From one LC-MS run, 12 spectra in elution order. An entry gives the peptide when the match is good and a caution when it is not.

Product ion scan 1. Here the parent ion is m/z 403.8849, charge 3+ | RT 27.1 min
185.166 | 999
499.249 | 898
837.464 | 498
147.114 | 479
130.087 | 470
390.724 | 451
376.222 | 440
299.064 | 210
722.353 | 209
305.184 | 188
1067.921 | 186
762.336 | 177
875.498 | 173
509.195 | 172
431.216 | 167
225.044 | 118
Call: LVC(+57.02)GPH(+57.02)IASAK
Posterior probability: 0.70
Also possible: something else 0.30
Peak annotations:
185.166 | 999 <a2>
499.249 | 898 <y9 2+>
837.464 | 498 <y8>
147.114 | 479 <y1>
130.087 | 470 <y1-NH3>
390.724 | 451 <y7 2+>
376.222 | 440 <y4>
299.064 | 210 <?>
722.353 | 209 <?>
305.184 | 188 <y3>
1067.921 | 186 <?>
762.336 | 177 <?>
875.498 | 173 <?>
509.195 | 172 <internal C(+57.02)GPH(+57.02)>
431.216 | 167 <?>
225.044 | 118 <?>

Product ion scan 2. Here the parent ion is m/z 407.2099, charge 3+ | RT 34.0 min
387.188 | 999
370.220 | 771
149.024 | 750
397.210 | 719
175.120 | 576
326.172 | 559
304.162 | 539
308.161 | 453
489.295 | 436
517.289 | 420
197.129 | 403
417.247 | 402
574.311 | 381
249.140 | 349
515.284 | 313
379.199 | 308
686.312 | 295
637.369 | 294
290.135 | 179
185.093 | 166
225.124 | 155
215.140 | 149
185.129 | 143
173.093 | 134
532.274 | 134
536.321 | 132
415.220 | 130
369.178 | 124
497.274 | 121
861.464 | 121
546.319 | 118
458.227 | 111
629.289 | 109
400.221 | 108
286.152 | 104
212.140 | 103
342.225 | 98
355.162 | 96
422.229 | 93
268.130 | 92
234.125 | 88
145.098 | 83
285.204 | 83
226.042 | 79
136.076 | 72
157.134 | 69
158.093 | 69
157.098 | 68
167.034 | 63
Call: (+57.02)-RVGFGNDLER
Posterior probability: 0.75
Also possible: something else 0.25
Peak annotations:
387.188 | 999 <?>
370.220 | 771 <b3>
149.024 | 750 <?>
397.210 | 719 <?>
175.120 | 576 <y1>
326.172 | 559 <?>
304.162 | 539 <y2>
308.161 | 453 <?>
489.295 | 436 <a4>
517.289 | 420 <b4>
197.129 | 403 <?>
417.247 | 402 <y3>
574.311 | 381 <b5>
249.140 | 349 <?>
515.284 | 313 <?>
379.199 | 308 <?>
686.312 | 295 <y6-NH3>
637.369 | 294 <?>
290.135 | 179 <?>
185.093 | 166 <?>
225.124 | 155 <?>
215.140 | 149 <?>
185.129 | 143 <?>
173.093 | 134 <?>
532.274 | 134 <y4>
536.321 | 132 <?>
415.220 | 130 <?>
369.178 | 124 <?>
497.274 | 121 <?>
861.464 | 121 <?>
546.319 | 118 <a5>
458.227 | 111 <?>
629.289 | 109 <y5-NH3>
400.221 | 108 <y3-NH3>
286.152 | 104 <y2-H2O>
212.140 | 103 <?>
342.225 | 98 <a3>
355.162 | 96 <?>
422.229 | 93 <?>
268.130 | 92 <?>
234.125 | 88 <?>
145.098 | 83 <?>
285.204 | 83 <a2>
226.042 | 79 <?>
136.076 | 72 <?>
157.134 | 69 <?>
158.093 | 69 <y1-NH3>
157.098 | 68 <?>
167.034 | 63 <?>

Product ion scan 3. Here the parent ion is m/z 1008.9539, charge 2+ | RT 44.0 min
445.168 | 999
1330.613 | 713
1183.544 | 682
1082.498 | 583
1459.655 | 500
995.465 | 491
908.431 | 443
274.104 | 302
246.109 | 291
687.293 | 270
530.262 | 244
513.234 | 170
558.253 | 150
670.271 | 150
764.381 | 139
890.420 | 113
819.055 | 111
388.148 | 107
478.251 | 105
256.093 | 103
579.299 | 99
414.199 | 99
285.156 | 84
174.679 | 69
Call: (+57.02)-SENGLEFTSSGSANTETTK
Posterior probability: 0.65
Also possible: SE(+57.02)NGLEFTSSGSANTETTK 0.05; something else 0.30
Peak annotations for the first candidate:
445.168 | 999 <b4>
1330.613 | 713 <y13>
1183.544 | 682 <y12>
1082.498 | 583 <y11>
1459.655 | 500 <y14>
995.465 | 491 <y10>
908.431 | 443 <y9>
274.104 | 302 <b2>
246.109 | 291 <a2>
687.293 | 270 <b6>
530.262 | 244 <?>
513.234 | 170 <?>
558.253 | 150 <b5>
670.271 | 150 <b6-NH3>
764.381 | 139 <y7>
890.420 | 113 <y9-H2O>
819.055 | 111 <?>
388.148 | 107 <b3>
478.251 | 105 <y4>
256.093 | 103 <b2-H2O>
579.299 | 99 <y5>
414.199 | 99 <internal ENGL>
285.156 | 84 <internal NGL>
174.679 | 69 <?>

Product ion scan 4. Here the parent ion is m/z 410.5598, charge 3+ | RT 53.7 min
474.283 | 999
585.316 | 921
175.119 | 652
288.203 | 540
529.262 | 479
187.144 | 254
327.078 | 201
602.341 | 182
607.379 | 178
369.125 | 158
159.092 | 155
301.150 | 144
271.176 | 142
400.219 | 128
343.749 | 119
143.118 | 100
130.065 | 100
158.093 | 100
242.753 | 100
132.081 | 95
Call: (+57.02)-DKVEVQWLR
Posterior probability: 0.75
Also possible: something else 0.25
Peak annotations:
474.283 | 999 <y3>
585.316 | 921 <y4-NH3>
175.119 | 652 <y1>
288.203 | 540 <y2>
529.262 | 479 <b4>
187.144 | 254 <?>
327.078 | 201 <?>
602.341 | 182 <y4>
607.379 | 178 <?>
369.125 | 158 <?>
159.092 | 155 <immonium W>
301.150 | 144 <b2>
271.176 | 142 <y2-NH3>
400.219 | 128 <b3>
343.749 | 119 <?>
143.118 | 100 <?>
130.065 | 100 <?>
158.093 | 100 <y1-NH3>
242.753 | 100 <?>
132.081 | 95 <?>

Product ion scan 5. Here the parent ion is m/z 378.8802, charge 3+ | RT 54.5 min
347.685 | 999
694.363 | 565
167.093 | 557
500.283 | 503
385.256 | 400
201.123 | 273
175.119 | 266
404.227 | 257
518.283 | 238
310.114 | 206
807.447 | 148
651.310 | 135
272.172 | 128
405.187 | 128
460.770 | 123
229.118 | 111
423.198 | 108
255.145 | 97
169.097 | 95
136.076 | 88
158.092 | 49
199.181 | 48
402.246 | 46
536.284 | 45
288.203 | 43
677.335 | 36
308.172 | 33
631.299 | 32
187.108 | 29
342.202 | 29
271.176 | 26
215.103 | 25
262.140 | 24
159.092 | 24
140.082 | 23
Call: VDLIH(+57.02)DLPR
Posterior probability: 0.75
Also possible: something else 0.25
Peak annotations:
347.685 | 999 <y5 2+>
694.363 | 565 <y5>
167.093 | 557 <?>
500.283 | 503 <y4>
385.256 | 400 <y3>
201.123 | 273 <internal DL-CO>
175.119 | 266 <y1>
404.227 | 257 <y6 2+>
518.283 | 238 <y8 2+>
310.114 | 206 <internal H(+57.02)D>
807.447 | 148 <y6>
651.310 | 135 <?>
272.172 | 128 <y2>
405.187 | 128 <?>
460.770 | 123 <y7 2+>
229.118 | 111 <internal DL>
423.198 | 108 <internal IH(+57.02)D>
255.145 | 97 <y2-NH3>
169.097 | 95 <?>
136.076 | 88 <?>
158.092 | 49 <y1-NH3>
199.181 | 48 <?>
402.246 | 46 <?>
536.284 | 45 <internal DLIH(+57.02)>
288.203 | 43 <?>
677.335 | 36 <y5-NH3>
308.172 | 33 <internal IH(+57.02)>
631.299 | 32 <?>
187.108 | 29 <a2>
342.202 | 29 <internal DLI>
271.176 | 26 <?>
215.103 | 25 <b2>
262.140 | 24 <?>
159.092 | 24 <?>
140.082 | 23 <?>

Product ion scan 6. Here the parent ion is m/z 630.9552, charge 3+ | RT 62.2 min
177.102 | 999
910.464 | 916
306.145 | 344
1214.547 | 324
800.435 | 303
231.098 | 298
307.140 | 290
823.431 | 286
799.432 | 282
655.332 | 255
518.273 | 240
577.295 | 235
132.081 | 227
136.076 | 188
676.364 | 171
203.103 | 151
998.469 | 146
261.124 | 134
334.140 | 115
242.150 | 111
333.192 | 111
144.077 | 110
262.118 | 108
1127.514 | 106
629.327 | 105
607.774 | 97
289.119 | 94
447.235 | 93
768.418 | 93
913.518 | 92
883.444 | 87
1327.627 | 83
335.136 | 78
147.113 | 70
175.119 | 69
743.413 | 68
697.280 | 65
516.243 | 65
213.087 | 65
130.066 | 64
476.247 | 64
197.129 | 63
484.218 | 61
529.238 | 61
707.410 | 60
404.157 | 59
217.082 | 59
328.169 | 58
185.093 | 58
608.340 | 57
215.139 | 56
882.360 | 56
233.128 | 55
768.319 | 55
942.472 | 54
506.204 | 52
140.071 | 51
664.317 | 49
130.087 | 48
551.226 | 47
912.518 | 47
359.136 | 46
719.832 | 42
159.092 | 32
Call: (+57.02)-FETEISEDDIHANWK
Posterior probability: 0.65
Also possible: FE(+57.02)TEISEDDIHANWK 0.10; something else 0.25
Peak annotations for the first candidate:
177.102 | 999 <a1>
910.464 | 916 <?>
306.145 | 344 <a2>
1214.547 | 324 <y10>
800.435 | 303 <?>
231.098 | 298 <?>
307.140 | 290 <?>
823.431 | 286 <?>
799.432 | 282 <?>
655.332 | 255 <y5>
518.273 | 240 <y4>
577.295 | 235 <?>
132.081 | 227 <?>
136.076 | 188 <?>
676.364 | 171 <?>
203.103 | 151 <?>
998.469 | 146 <y8>
261.124 | 134 <?>
334.140 | 115 <b2>
242.150 | 111 <?>
333.192 | 111 <y2>
144.077 | 110 <?>
262.118 | 108 <?>
1127.514 | 106 <y9>
629.327 | 105 <?>
607.774 | 97 <y10 2+>
289.119 | 94 <?>
447.235 | 93 <y3>
768.418 | 93 <y6>
913.518 | 92 <?>
883.444 | 87 <y7>
1327.627 | 83 <y11>
335.136 | 78 <?>
147.113 | 70 <y1>
175.119 | 69 <?>
743.413 | 68 <?>
697.280 | 65 <?>
516.243 | 65 <?>
213.087 | 65 <?>
130.066 | 64 <?>
476.247 | 64 <?>
197.129 | 63 <?>
484.218 | 61 <?>
529.238 | 61 <?>
707.410 | 60 <?>
404.157 | 59 <?>
217.082 | 59 <?>
328.169 | 58 <y5 2+>
185.093 | 58 <?>
608.340 | 57 <?>
215.139 | 56 <?>
882.360 | 56 <?>
233.128 | 55 <?>
768.319 | 55 <?>
942.472 | 54 <?>
506.204 | 52 <?>
140.071 | 51 <?>
664.317 | 49 <y11 2+>
130.087 | 48 <y1-NH3>
551.226 | 47 <?>
912.518 | 47 <?>
359.136 | 46 <?>
719.832 | 42 <y12-H2O 2+>
159.092 | 32 <immonium W>

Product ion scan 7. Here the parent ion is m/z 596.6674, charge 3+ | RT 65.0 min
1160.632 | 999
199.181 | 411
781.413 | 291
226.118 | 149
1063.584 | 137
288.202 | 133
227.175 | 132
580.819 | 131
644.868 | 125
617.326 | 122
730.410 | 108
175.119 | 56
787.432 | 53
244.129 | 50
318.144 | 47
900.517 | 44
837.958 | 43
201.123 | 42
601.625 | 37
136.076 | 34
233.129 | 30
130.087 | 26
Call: ILASDKPYILAE(+57.02)ELR
Posterior probability: 0.10
Also possible: ILASDKPYILAEE(+57.02)LR 0.10; something else 0.80
Peak annotations for the first candidate:
1160.632 | 999 <y9>
199.181 | 411 <a2>
781.413 | 291 <y13 2+>
226.118 | 149 <?>
1063.584 | 137 <y8>
288.202 | 133 <y2>
227.175 | 132 <b2>
580.819 | 131 <y9 2+>
644.868 | 125 <y10 2+>
617.326 | 122 <?>
730.410 | 108 <?>
175.119 | 56 <y1>
787.432 | 53 <y6>
244.129 | 50 <internal DK>
318.144 | 47 <?>
900.517 | 44 <y7>
837.958 | 43 <y14 2+>
201.123 | 42 <?>
601.625 | 37 <?>
136.076 | 34 <immonium Y>
233.129 | 30 <?>
130.087 | 26 <?>

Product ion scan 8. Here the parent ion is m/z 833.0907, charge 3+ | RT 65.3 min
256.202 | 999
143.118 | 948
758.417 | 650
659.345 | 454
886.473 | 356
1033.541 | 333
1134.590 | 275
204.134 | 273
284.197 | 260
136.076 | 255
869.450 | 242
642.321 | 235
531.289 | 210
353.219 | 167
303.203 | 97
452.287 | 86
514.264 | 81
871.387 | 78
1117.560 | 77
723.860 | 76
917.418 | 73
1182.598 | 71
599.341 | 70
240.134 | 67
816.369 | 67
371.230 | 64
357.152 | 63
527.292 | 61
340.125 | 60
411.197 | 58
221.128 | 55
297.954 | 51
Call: (+57.02)-ILSVEKEDAGTYTFQVQNNVGK
Posterior probability: 0.70
Also possible: something else 0.30
Peak annotations:
256.202 | 999 <a2>
143.118 | 948 <a1>
758.417 | 650 <y7>
659.345 | 454 <y6>
886.473 | 356 <y8>
1033.541 | 333 <y9>
1134.590 | 275 <y10>
204.134 | 273 <y2>
284.197 | 260 <b2>
136.076 | 255 <immonium Y>
869.450 | 242 <y8-NH3>
642.321 | 235 <y6-NH3>
531.289 | 210 <y5>
353.219 | 167 <b3-H2O>
303.203 | 97 <y3>
452.287 | 86 <b4-H2O>
514.264 | 81 <y5-NH3>
871.387 | 78 <?>
1117.560 | 77 <y10-NH3>
723.860 | 76 <b13-H2O 2+>
917.418 | 73 <?>
1182.598 | 71 <b11-H2O>
599.341 | 70 <b5>
240.134 | 67 <?>
816.369 | 67 <?>
371.230 | 64 <b3>
357.152 | 63 <internal QNN>
527.292 | 61 <?>
340.125 | 60 <?>
411.197 | 58 <?>
221.128 | 55 <?>
297.954 | 51 <?>

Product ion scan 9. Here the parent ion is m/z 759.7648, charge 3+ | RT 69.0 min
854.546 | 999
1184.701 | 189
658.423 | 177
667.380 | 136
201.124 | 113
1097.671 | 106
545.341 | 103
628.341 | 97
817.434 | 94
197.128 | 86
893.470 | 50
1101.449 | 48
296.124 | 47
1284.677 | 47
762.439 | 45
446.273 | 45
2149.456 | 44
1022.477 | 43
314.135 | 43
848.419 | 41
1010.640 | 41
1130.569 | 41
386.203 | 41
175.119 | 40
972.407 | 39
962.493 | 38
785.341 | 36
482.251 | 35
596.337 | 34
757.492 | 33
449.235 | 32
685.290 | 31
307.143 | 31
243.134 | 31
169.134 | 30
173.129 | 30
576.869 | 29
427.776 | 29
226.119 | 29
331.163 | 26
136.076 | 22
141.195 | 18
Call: KQEPIAPESISSK(+27.99)PVIVTGLR
Posterior probability: 0.90
Monoisotopic mass: 2276.2740 Da
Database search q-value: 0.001
Peak annotations:
854.546 | 999 <y8>
1184.701 | 189 <y11>
658.423 | 177 <y6>
667.380 | 136 <b6>
201.124 | 113 <internal SI>
1097.671 | 106 <y10>
545.341 | 103 <y5>
628.341 | 97 <?>
817.434 | 94 <?>
197.128 | 86 <internal PV>
893.470 | 50 <b8>
1101.449 | 48 <?>
296.124 | 47 <internal PES-H2O>
1284.677 | 47 <?>
762.439 | 45 <?>
446.273 | 45 <y4>
2149.456 | 44 <?>
1022.477 | 43 <?>
314.135 | 43 <internal PES>
848.419 | 41 <?>
1010.640 | 41 <y9>
1130.569 | 41 <?>
386.203 | 41 <b3>
175.119 | 40 <y1>
972.407 | 39 <?>
962.493 | 38 <b9-H2O>
785.341 | 36 <?>
482.251 | 35 <?>
596.337 | 34 <b5>
757.492 | 33 <y7>
449.235 | 32 <?>
685.290 | 31 <?>
307.143 | 31 <?>
243.134 | 31 <?>
169.134 | 30 <internal PV-CO>
173.129 | 30 <internal SI-CO>
576.869 | 29 <?>
427.776 | 29 <y8 2+>
226.119 | 29 <?>
331.163 | 26 <internal SSK(+27.99)>
136.076 | 22 <?>
141.195 | 18 <?>

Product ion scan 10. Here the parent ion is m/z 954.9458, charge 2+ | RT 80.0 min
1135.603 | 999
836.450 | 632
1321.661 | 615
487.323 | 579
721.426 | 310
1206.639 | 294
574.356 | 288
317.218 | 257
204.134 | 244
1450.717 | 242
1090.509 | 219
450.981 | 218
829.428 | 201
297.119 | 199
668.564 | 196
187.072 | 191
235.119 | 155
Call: unknown

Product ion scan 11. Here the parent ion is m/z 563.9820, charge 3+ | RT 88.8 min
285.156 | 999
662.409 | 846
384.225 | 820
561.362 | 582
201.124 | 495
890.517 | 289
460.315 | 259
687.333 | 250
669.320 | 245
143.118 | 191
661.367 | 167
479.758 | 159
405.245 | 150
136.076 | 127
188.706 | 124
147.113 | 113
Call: (+57.02)-INVTDSLDLTTLSIK
Posterior probability: 0.75
Also possible: something else 0.25
Peak annotations:
285.156 | 999 <b2>
662.409 | 846 <y6>
384.225 | 820 <b3>
561.362 | 582 <y5>
201.124 | 495 <internal VT>
890.517 | 289 <y8>
460.315 | 259 <y4>
687.333 | 250 <b6>
669.320 | 245 <b6-H2O>
143.118 | 191 <a1>
661.367 | 167 <?>
479.758 | 159 <?>
405.245 | 150 <?>
136.076 | 127 <?>
188.706 | 124 <?>
147.113 | 113 <y1>

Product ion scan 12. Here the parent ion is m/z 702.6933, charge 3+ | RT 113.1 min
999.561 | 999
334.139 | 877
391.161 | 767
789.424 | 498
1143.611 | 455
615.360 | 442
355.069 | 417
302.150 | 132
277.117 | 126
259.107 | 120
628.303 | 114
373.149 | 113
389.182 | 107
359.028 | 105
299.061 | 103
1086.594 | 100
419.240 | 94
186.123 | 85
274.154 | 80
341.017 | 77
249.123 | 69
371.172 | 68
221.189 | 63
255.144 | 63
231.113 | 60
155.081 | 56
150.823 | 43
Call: (+27.99)-TFGGAPGFSLGSPLSSPVFPR
Posterior probability: 0.40
Also possible: something else 0.60
Peak annotations:
999.561 | 999 <y9>
334.139 | 877 <b3>
391.161 | 767 <b4>
789.424 | 498 <y7>
1143.611 | 455 <y11>
615.360 | 442 <y5>
355.069 | 417 <?>
302.150 | 132 <internal PGF>
277.117 | 126 <b2>
259.107 | 120 <b2-H2O>
628.303 | 114 <?>
373.149 | 113 <b4-H2O>
389.182 | 107 <internal PGFS>
359.028 | 105 <?>
299.061 | 103 <?>
1086.594 | 100 <y10>
419.240 | 94 <y3>
186.123 | 85 <?>
274.154 | 80 <?>
341.017 | 77 <?>
249.123 | 69 <a2>
371.172 | 68 <?>
221.189 | 63 <?>
255.144 | 63 <y2-NH3>
231.113 | 60 <?>
155.081 | 56 <internal PG>
150.823 | 43 <?>

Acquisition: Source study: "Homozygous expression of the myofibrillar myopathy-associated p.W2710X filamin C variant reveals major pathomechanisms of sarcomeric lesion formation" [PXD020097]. Organism(s): Mus musculus. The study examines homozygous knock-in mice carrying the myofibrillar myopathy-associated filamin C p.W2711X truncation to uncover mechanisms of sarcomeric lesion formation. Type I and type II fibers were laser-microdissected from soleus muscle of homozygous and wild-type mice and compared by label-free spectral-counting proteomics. The sample: material: soleus muscle fiber sarcoplasm, laser-microdissected; extract: tryptic digest. Digestion: trypsin. What were the spectra measured on? Q Exactive.